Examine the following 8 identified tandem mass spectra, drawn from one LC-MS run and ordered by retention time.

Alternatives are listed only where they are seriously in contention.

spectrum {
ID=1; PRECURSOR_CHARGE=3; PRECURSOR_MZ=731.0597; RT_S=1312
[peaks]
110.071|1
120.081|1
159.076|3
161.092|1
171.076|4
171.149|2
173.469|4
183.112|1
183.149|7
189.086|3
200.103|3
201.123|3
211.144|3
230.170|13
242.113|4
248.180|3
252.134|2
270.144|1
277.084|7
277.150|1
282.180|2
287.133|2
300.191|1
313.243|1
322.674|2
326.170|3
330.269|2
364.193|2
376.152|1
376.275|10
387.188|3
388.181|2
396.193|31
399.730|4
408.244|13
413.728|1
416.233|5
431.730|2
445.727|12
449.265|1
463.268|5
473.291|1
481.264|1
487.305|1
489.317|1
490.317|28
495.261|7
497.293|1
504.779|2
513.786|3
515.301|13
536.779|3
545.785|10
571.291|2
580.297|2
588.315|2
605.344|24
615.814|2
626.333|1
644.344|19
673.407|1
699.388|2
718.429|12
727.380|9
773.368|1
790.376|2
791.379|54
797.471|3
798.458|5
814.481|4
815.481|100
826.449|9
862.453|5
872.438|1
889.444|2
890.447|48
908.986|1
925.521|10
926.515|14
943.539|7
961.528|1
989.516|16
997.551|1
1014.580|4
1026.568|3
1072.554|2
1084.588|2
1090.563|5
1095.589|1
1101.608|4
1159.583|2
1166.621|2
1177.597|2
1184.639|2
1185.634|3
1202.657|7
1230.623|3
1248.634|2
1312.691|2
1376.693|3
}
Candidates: {"[TMT6plex]-GEVEM[Oxidation]VVTSAQPLDNK[TMT6plex]": 0.99}
PTMs: a TMT 6/10/11-plex tag on the N-terminus, oxidation on M5 and a TMT 6/10/11-plex tag on K16
Molecular formula: C88[13C]8H161N21[15N]2O32S
Explained intensity: 81%
From protein: ATP synthase subunit 5, mitochondrial (CTHT_0005850, G0RY90)
Position in protein: 147-162
Peak annotations: {"159.076": "internal-SA", "161.092": "internal-TS-CO", "171.076": "internal-TS-H2O", "183.112": "internal-VT-H2O", "183.149": "internal-PL-CO", "189.086": "internal-TS", "200.103": "internal-AQ", "201.123": "internal-VT", "211.144": "internal-PL", "230.170": "cleaved tag", "277.084": "internal-EM[Oxidation]", "282.180": "internal-VVT-H2O", "287.133": "internal-SAQ", "300.191": "internal-VVT", "326.170": "internal-PLD", "376.152": "internal-VEM[Oxidation]", "376.275": "y(1)", "388.181": "internal-TSAQ", "399.730": "y(5)-NH3^2", "408.244": "y(5)^2", "416.233": "b(2)", "463.268": "y(6)-H2O^2", "473.291": "y(2)-NH3", "487.305": "a(3)", "490.317": "y(2)", "497.293": "b(3)-H2O", "515.301": "b(3)", "588.315": "y(3)-NH3", "605.344": "y(3)", "626.333": "b(4)-H2O", "644.344": "b(4)", "718.429": "y(4)", "727.380": "b(5)-CH4SO", "773.368": "b(5)-H2O", "791.379": "b(5)", "797.471": "y(5)-H2O", "798.458": "y(5)-NH3", "815.481": "y(5)", "826.449": "b(6)-CH4SO", "862.453": "a(6)", "872.438": "b(6)-H2O", "890.447": "b(6)", "925.521": "y(6)-H2O", "926.515": "y(6)-NH3", "943.539": "y(6)", "989.516": "b(7)", "997.551": "y(7)-NH3", "1014.580": "y(7)", "1026.568": "b(8)-CH4SO", "1072.554": "b(8)-H2O", "1084.588": "y(8)-NH3", "1090.563": "b(8)", "1101.608": "y(8)", "1159.583": "b(9)-H2O", "1177.597": "b(9)", "1184.639": "y(9)-H2O", "1185.634": "y(9)-NH3", "1202.657": "y(9)", "1230.623": "b(10)-H2O", "1248.634": "b(10)", "1312.691": "b(11)-CH4SO", "1376.693": "b(11)"}

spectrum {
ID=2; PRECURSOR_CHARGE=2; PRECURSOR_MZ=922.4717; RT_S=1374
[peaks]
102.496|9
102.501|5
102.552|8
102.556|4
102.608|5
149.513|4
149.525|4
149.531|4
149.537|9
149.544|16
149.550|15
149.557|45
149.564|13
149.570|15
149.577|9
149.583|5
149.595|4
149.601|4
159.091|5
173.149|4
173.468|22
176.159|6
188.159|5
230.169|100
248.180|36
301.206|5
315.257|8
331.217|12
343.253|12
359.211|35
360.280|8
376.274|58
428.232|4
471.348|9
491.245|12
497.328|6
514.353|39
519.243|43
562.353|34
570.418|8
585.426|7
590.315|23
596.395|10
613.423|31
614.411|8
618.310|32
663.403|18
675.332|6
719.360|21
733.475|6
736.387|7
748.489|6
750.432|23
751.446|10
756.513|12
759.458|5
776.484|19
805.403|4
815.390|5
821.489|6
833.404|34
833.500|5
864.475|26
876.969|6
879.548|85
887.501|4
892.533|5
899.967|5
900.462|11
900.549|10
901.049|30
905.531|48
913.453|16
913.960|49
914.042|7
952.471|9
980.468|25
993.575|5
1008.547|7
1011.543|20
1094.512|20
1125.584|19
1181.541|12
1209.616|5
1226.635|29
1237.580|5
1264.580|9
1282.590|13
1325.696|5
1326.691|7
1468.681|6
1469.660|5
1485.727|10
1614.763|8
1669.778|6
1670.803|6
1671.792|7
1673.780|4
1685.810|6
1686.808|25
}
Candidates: {"[TMT6plex]-EC[Carbamidomethyl]VTNFNSTWK[TMT6plex]": 0.99}
PTMs: a TMT 6/10/11-plex tag on the N-terminus, carbamidomethylation on C2 and a TMT 6/10/11-plex tag on K11
Molecular formula: C76[13C]8H128N18[15N]2O24S
Explained intensity: 48%
From protein: Small ribosomal subunit protein uS10m (CTHT_0022500, G0S4E2)
Position in protein: 535-545
Peak annotations: {"159.091": "immonium W", "230.169": "cleaved tag", "331.217": "a(1)", "359.211": "b(1)", "376.274": "y(1)", "491.245": "a(2)", "519.243": "b(2)", "562.353": "y(2)", "590.315": "a(3)", "618.310": "b(3)", "663.403": "y(3)", "719.360": "b(4)", "750.432": "y(4)", "805.403": "a(5)", "815.390": "b(5)-H2O", "833.404": "b(5)", "864.475": "y(5)", "913.960": "p-NH3^2", "952.471": "a(6)", "980.468": "b(6)", "1011.543": "y(6)", "1094.512": "b(7)", "1125.584": "y(7)", "1181.541": "b(8)", "1209.616": "y(8)-NH3", "1226.635": "y(8)", "1264.580": "b(9)-H2O", "1282.590": "b(9)", "1325.696": "y(9)", "1326.691": "y(9)+i", "1468.681": "b(10)", "1485.727": "y(10)"}

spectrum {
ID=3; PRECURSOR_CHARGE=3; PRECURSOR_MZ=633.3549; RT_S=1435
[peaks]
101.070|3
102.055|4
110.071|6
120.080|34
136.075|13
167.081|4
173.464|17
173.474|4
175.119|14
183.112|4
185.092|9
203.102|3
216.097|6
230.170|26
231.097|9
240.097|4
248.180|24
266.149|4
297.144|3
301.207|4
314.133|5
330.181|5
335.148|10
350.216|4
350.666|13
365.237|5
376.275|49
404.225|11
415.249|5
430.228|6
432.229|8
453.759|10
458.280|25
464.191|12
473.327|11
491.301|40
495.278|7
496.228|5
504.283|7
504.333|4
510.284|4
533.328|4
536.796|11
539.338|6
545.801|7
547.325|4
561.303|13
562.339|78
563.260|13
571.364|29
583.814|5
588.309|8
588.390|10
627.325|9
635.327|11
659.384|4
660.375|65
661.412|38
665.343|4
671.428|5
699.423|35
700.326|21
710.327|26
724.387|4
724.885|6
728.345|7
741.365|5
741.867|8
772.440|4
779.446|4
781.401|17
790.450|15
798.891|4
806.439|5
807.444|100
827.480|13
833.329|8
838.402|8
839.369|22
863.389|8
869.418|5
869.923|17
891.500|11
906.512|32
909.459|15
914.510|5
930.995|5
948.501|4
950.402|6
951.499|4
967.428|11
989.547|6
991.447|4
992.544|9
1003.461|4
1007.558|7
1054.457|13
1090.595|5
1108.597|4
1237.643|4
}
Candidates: {"[TMT6plex]-TTEVFVTTEVADK[TMT6plex]": 0.99}
PTMs: a TMT 6/10/11-plex tag on the N-terminus and a TMT 6/10/11-plex tag on K13
Molecular formula: C79[13C]8H142N16[15N]2O28
Explained intensity: 45%
From protein: Receptor-like protein (CTHT_0067930, G0SGX7)
Position in protein: 246-258
Peak annotations: {"102.055": "immonium E", "120.080": "immonium F", "185.092": "internal-TT-H2O", "203.102": "internal-TT", "230.170": "cleaved tag", "231.097": "internal-TE", "376.275": "y(1)", "491.301": "y(2)", "561.303": "b(3)", "562.339": "y(3)", "660.375": "b(4)", "661.412": "y(4)", "772.440": "y(5)-H2O", "779.446": "a(5)", "790.450": "y(5)", "807.444": "b(5)", "891.500": "y(6)", "906.512": "b(6)", "989.547": "b(7)-H2O", "992.544": "y(7)", "1007.558": "b(7)", "1090.595": "b(8)-H2O", "1108.597": "b(8)", "1237.643": "b(9)"}

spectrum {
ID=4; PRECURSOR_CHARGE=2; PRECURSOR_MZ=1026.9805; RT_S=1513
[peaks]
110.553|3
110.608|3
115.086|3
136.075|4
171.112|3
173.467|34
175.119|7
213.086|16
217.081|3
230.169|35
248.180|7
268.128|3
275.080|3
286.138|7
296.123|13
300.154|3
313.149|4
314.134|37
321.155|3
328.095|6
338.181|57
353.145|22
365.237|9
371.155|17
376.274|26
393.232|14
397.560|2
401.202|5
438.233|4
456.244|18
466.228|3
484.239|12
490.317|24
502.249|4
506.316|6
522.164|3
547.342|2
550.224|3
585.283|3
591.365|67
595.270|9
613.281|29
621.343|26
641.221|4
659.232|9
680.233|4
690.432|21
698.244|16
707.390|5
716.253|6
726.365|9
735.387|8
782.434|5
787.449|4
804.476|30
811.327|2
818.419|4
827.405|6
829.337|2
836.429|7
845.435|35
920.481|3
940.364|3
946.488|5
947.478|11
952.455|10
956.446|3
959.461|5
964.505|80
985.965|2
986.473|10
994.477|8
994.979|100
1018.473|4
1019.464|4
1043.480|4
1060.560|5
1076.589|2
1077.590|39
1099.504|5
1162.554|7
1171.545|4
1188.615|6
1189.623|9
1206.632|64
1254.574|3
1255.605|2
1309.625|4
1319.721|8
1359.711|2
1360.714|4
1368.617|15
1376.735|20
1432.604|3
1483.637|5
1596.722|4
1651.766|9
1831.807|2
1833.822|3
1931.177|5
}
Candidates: {"[TMT6plex]-YLDNM[Oxidation]QSEFLNDYR": 0.90}
PTMs: a TMT 6/10/11-plex tag on the N-terminus and oxidation on M5
Molecular formula: C87[13C]4H134N21[15N]O30S
Explained intensity: 28%
From protein: Methionine aminopeptidase 2 (CTHT_0063100, G0SEA9)
Position in protein: 117-130
Peak annotations: {"136.075": "immonium Y", "175.119": "y(1)", "230.169": "cleaved tag", "321.155": "y(2)-NH3", "338.181": "y(2)", "365.237": "a(1)", "393.232": "b(1)", "506.316": "b(2)", "550.224": "y(4)-NH3", "621.343": "b(3)", "707.390": "a(4)", "735.387": "b(4)", "818.419": "b(5)-CH4SO", "827.405": "y(6)", "946.488": "b(6)-CH4SO", "956.446": "y(7)", "994.979": "p-CH4SO^2", "1018.473": "p-NH3^2", "1043.480": "y(8)", "1162.554": "b(8)-CH4SO", "1171.545": "y(9)", "1254.574": "y(10)-CH4SO", "1309.625": "b(9)-CH4SO", "1368.617": "y(11)-CH4SO", "1432.604": "y(11)", "1483.637": "y(12)-CH4SO", "1596.722": "y(13)-CH4SO"}

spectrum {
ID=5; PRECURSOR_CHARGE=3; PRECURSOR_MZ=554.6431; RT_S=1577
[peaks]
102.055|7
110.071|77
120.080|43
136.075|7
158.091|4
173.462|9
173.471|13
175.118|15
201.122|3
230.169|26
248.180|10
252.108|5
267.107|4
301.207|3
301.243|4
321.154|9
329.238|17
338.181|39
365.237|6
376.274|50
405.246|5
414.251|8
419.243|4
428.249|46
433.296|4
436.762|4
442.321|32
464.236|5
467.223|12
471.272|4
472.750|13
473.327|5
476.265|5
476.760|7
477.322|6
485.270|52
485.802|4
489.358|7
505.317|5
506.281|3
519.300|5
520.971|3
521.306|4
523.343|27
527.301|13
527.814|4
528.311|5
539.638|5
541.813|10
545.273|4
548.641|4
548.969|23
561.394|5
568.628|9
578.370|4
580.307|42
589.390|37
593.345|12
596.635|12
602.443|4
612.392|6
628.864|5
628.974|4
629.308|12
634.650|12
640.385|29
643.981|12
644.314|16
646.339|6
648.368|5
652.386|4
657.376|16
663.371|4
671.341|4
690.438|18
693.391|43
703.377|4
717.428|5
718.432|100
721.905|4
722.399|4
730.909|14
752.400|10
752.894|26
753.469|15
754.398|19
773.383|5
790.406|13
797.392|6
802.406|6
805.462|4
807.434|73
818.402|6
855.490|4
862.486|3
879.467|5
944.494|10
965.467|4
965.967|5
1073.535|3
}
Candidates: {"[TMT6plex]-VIFEHNLLEYR": 0.99}
PTMs: a TMT 6/10/11-plex tag on the N-terminus
Molecular formula: C75[13C]4H121N18[15N]O20
Explained intensity: 60%
From protein: Transcriptional adapter 2 (CTHT_0036230, G0S7B2)
Position in protein: 258-268
Peak annotations: {"102.055": "immonium E", "110.071": "immonium H", "120.080": "immonium F", "136.075": "immonium Y", "158.091": "y(1)-NH3", "175.118": "y(1)", "230.169": "cleaved tag", "252.108": "internal-HN", "267.107": "internal-EH", "301.243": "a(1)", "321.154": "y(2)-NH3", "329.238": "b(1)", "338.181": "y(2)", "419.243": "b(5)-H2O^2", "428.249": "b(5)^2", "442.321": "b(2)", "464.236": "y(7)-NH3^2", "467.223": "y(3)", "472.750": "y(7)^2", "476.265": "b(6)-H2O^2", "476.760": "b(6)-NH3^2", "485.270": "b(6)^2", "541.813": "b(7)^2", "548.641": "p-H2O^3", "548.969": "p-NH3^3", "561.394": "a(3)", "580.307": "y(4)", "589.390": "b(3)", "690.438": "a(4)", "693.391": "y(5)", "718.432": "b(4)", "790.406": "y(6)-NH3", "807.434": "y(6)", "855.490": "b(5)", "944.494": "y(7)", "1073.535": "y(8)"}

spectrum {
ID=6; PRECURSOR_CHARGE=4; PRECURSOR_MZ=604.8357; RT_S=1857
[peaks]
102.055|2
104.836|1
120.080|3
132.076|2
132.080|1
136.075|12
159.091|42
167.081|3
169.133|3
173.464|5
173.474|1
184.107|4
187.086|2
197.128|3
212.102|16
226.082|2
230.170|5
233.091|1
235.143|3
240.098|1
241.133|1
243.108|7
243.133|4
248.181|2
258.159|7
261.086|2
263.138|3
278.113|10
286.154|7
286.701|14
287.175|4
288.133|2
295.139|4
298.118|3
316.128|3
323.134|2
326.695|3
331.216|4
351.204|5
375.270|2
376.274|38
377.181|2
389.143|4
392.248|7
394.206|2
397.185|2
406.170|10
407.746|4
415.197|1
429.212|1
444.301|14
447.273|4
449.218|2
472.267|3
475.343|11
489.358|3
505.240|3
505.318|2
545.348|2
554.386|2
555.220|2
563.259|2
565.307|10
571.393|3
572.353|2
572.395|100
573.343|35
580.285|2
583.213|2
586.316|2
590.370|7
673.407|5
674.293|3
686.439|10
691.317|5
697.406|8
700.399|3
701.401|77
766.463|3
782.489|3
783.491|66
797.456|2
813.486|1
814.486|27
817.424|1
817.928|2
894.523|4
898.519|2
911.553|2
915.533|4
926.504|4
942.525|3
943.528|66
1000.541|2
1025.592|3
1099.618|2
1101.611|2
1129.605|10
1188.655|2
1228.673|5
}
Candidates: {"[TMT6plex]-TLEQLEWVYNQPNPVK[TMT6plex]": 0.99}
PTMs: a TMT 6/10/11-plex tag on the N-terminus and a TMT 6/10/11-plex tag on K16
Molecular formula: C106[13C]8H176N24[15N]2O31
Explained intensity: 84%
From protein: Lactose permease-like protein (CTHT_0055680, G0SC27)
Position in protein: 513-528
Peak annotations: {"102.055": "immonium E", "136.075": "immonium Y", "159.091": "immonium W", "169.133": "internal-PV-CO", "184.107": "internal-PN-CO", "197.128": "internal-PV", "212.102": "internal-PN", "230.170": "cleaved tag", "235.143": "internal-VY-CO", "243.108": "internal-NQ", "243.133": "internal-LE", "258.159": "internal-WV-CO", "263.138": "internal-VY", "278.113": "internal-YN", "286.154": "internal-WV", "286.701": "y(3)^2", "288.133": "internal-EW-CO", "298.118": "internal-EW-H2O", "316.128": "internal-EW", "331.216": "b(1)", "376.274": "y(1)", "377.181": "internal-VYN", "392.248": "y(5)^2", "397.185": "internal-EWV-H2O", "406.170": "internal-YNQ", "415.197": "internal-EWV", "429.212": "internal-LEW", "444.301": "b(2)", "449.218": "internal-WVY", "475.343": "y(2)", "505.240": "internal-VYNQ", "545.348": "a(3)", "554.386": "y(3)-H2O", "563.259": "internal-WVYN", "572.395": "y(3)", "573.343": "b(3)", "586.316": "y(8)-NH3^2", "673.407": "a(4)", "686.439": "y(4)", "701.401": "b(4)", "766.463": "y(5)-NH3", "783.491": "y(5)", "797.456": "b(5)-NH3", "814.486": "b(5)", "894.523": "y(6)-NH3", "911.553": "y(6)", "915.533": "a(6)", "926.504": "b(6)-NH3", "943.528": "b(6)", "1025.592": "y(7)", "1101.611": "a(7)", "1129.605": "b(7)", "1188.655": "y(8)", "1228.673": "b(8)"}

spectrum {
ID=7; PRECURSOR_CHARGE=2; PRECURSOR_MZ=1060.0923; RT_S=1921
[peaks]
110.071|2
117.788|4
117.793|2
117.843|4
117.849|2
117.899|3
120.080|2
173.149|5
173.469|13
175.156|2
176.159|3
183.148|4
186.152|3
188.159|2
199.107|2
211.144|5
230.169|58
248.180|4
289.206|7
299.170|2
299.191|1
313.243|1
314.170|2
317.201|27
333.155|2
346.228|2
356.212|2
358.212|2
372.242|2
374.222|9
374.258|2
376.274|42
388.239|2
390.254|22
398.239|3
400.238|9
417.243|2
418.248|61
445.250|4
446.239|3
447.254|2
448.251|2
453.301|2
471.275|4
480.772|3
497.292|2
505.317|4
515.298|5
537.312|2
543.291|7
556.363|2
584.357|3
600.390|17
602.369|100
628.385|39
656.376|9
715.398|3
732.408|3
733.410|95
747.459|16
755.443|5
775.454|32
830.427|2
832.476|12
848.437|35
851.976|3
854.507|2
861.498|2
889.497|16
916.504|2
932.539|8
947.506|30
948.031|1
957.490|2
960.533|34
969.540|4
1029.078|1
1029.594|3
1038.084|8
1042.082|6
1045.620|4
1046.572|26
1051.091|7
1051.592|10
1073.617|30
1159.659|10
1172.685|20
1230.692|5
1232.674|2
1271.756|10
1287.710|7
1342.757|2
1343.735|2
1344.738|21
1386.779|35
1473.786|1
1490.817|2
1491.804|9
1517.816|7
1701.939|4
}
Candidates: {"[TMT6plex]-STPLFGGAIVVDMPEK[TMT6plex]": 0.99}
PTMs: a TMT 6/10/11-plex tag on the N-terminus and a TMT 6/10/11-plex tag on K16
Molecular formula: C91[13C]8H161N19[15N]2O27S
Explained intensity: 85%
From protein: Uncharacterized protein (CTHT_0017570, G0S2K7)
Position in protein: 8-23
Peak annotations: {"120.080": "immonium F", "183.148": "internal-PL-CO", "199.107": "internal-TP", "211.144": "internal-PL", "230.169": "cleaved tag", "289.206": "a(1)", "299.170": "internal-GGAI", "314.170": "internal-VVD", "317.201": "b(1)", "333.155": "internal-FGGA", "358.212": "internal-PLF", "376.274": "y(1)", "390.254": "a(2)", "400.238": "b(2)-H2O", "418.248": "b(2)", "497.292": "b(3)-H2O", "505.317": "y(2)", "515.298": "b(3)", "543.291": "internal-PLFGGA", "584.357": "y(3)-H2O", "600.390": "a(4)", "602.369": "y(3)", "628.385": "b(4)", "715.398": "y(4)-H2O", "733.410": "y(4)", "747.459": "a(5)", "775.454": "b(5)", "830.427": "y(5)-H2O", "832.476": "b(6)", "848.437": "y(5)", "861.498": "a(7)", "889.497": "b(7)", "932.539": "a(8)", "947.506": "y(6)", "960.533": "b(8)", "1045.620": "a(9)", "1046.572": "y(7)", "1051.091": "p-H2O^2", "1051.592": "p-H2O^2+i", "1073.617": "b(9)", "1159.659": "y(8)", "1172.685": "b(10)", "1230.692": "y(9)", "1271.756": "b(11)", "1287.710": "y(10)", "1344.738": "y(11)", "1386.779": "b(12)", "1473.786": "y(12)-H2O", "1491.804": "y(12)", "1517.816": "b(13)", "1701.939": "y(14)"}

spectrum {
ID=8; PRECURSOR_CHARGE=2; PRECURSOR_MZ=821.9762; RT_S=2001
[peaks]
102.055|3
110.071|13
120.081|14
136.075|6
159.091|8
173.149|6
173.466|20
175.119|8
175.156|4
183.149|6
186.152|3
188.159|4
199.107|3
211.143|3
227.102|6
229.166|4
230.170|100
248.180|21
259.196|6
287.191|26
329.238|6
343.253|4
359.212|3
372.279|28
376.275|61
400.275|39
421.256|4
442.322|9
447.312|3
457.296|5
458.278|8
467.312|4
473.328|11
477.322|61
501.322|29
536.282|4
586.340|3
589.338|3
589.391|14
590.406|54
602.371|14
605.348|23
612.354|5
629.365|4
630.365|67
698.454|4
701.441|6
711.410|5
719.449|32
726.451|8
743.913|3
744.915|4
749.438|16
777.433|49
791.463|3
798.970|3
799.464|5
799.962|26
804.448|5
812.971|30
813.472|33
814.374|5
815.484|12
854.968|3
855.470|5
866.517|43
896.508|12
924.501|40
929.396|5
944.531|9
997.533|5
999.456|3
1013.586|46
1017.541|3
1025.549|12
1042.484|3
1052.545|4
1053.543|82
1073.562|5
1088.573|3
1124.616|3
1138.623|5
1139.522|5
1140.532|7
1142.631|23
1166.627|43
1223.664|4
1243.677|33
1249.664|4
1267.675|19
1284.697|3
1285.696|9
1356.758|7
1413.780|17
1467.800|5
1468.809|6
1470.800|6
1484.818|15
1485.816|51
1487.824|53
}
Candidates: {"[TMT6plex]-GLTEFFEITK[TMT6plex]": 0.99}
PTMs: a TMT 6/10/11-plex tag on the N-terminus and a TMT 6/10/11-plex tag on K10
Molecular formula: C72[13C]8H125N13[15N]2O21
Explained intensity: 66%
From protein: GTP-binding protein (CTHT_0024310, G0S5C4)
Position in protein: 380-389
Peak annotations: {"102.055": "immonium E", "120.081": "immonium F", "230.170": "cleaved tag", "259.196": "a(1)", "287.191": "b(1)", "372.279": "a(2)", "376.275": "y(1)", "400.275": "b(2)", "473.328": "a(3)", "477.322": "y(2)", "501.322": "b(3)", "590.406": "y(3)", "602.371": "a(4)", "612.354": "b(4)-H2O", "630.365": "b(4)", "701.441": "y(4)-H2O", "719.449": "y(4)", "749.438": "a(5)", "777.433": "b(5)", "812.971": "p-H2O^2", "813.472": "p-H2O^2+i", "866.517": "y(5)", "896.508": "a(6)", "924.501": "b(6)", "1013.586": "y(6)", "1025.549": "a(7)", "1053.543": "b(7)", "1124.616": "y(7)-H2O", "1142.631": "y(7)", "1166.627": "b(8)", "1243.677": "y(8)", "1249.664": "b(9)-H2O", "1267.675": "b(9)", "1356.758": "y(9)"}

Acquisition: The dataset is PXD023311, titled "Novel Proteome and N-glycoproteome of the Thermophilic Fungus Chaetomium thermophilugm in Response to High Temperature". Species: Thermochaetoides thermophila. The study asks how the thermophilic fungus Chaetomium thermophilum adapts to high temperature. Mycelia grown for 3 days at the minimum, optimum and maximum growth temperatures (30, 50 and 55 °C) were compared by TMT-labelled quantitative proteomics and HILIC-enriched N-glycoproteomics. Sample conditions: strain: CGMCC 3.17990; material: mycelium; medium: CCM medium; time: 3 days growth; temperature: 30, 50 and 55 °C mixed in one TMT set; fraction: 10. Digestion of the proteins employed trypsin. The measurements used Q Exactive Plus as the mass spectrometer and HCD for fragmentation.